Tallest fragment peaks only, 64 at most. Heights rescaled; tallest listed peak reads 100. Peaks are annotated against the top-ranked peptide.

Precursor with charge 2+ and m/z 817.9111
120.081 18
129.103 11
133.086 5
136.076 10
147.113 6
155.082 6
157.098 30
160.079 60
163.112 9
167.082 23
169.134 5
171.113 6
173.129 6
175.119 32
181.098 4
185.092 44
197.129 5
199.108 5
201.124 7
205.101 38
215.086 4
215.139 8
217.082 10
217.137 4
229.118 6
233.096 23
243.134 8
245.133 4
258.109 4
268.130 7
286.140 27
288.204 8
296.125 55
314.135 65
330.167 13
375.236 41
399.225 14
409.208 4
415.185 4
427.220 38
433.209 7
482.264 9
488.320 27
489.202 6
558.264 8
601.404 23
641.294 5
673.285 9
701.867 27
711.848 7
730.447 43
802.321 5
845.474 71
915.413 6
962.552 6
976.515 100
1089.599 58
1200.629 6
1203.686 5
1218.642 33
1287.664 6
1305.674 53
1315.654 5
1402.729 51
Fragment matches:
157.098 int. PS-CO
167.082 int. PS-H2O
171.113 int. TP-CO
173.129 int. IS-CO
175.119 y1
181.098 int. TP-H2O
185.092 int. PS
199.108 int. TP
201.124 int. IS
205.101 a2
215.086 b2-H2O
215.139 int. EL-CO
217.082 int. SE
217.137 int. LM-CO
233.096 b2
243.134 int. EL
245.133 int. LM
268.130 int. TPS-H2O
286.140 int. TPS
288.204 y2
296.125 int. PSE-H2O
314.135 int. PSE
330.167 int. SEL
375.236 y3
415.185 int. TPSE
427.220 int. PSEL
488.320 y4
489.202 int. ELMD
558.264 int. PSELM
601.404 y5
641.294 b6-H2O
673.285 int. PSELMD
701.867 y12++
730.447 y6
845.474 y7
976.515 y8
1089.599 y9
1200.629 y10-H2O
1218.642 y10
1287.664 y11-H2O
1305.674 y11
1402.729 y12
Assignment: MTPSELMDEIISIR - 0.99
Modifications: none; Calculated mass: 1633.8055 Da; Precursor mass error: +1.3 ppm; Matched intensity: 83%; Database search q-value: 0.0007; Protein match: Myoferlin (MYOF, Q9NZM1); Residues: 251-264; Protein's organism: Homo sapiens; Measured neutral mass: 1633.808 Da; Peptide ends: one end was not made by the enzyme

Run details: The biological material was derived from Homo sapiens. Sample conditions: strain: Panc-1; material: pancreatic ductal adenocarcinoma cells; treatment: pull-down with bait Flag-PAI-1; extract: anti-Flag immunoprecipitate. Proteins were cut into peptides with trypsin. The spectra come from Q Exactive Plus, and fragmentation was by HCD.